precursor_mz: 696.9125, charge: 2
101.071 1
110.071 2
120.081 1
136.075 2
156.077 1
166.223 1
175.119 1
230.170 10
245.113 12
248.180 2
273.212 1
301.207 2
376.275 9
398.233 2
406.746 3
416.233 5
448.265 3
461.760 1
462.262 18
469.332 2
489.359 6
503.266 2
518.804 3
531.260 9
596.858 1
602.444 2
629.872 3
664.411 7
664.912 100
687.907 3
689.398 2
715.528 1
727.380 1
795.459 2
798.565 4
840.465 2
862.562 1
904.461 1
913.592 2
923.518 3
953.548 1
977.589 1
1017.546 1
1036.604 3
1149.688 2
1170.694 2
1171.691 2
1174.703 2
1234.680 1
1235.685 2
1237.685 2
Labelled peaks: [(230.17, "intact tag"), (273.21, "a1"), (301.21, "b1"), (376.28, "y1"), (416.23, "b2"), (489.36, "y2"), (503.27, "a3"), (531.26, "b3"), (602.44, "y3"), (664.91, "prec-CH4SO++"), (687.91, "prec-H2O++"), (715.53, "y4"), (727.38, "b5-CH4SO"), (798.57, "y5-CH4SO"), (840.47, "b6-CH4SO"), (862.56, "y5"), (904.46, "b6"), (913.59, "y6-CH4SO"), (953.55, "b7-CH4SO"), (977.59, "y6"), (1017.55, "b7")]
Candidate sequences:
1. [TMT6plex]-ADDM[Oxidation]LIIK[TMT6plex] 99%
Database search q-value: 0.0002
Stretches of unproven order: none

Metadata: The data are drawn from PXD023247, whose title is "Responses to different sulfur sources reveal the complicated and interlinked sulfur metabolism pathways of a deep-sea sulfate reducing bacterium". The sample under study is from Oceanidesulfovibrio marinus. Experimental condition: run type: fraction series; strain: CS1; material: cells. Cleavage enzyme: trypsin. The measurements used Q Exactive Plus as the mass spectrometer and HCD for fragmentation.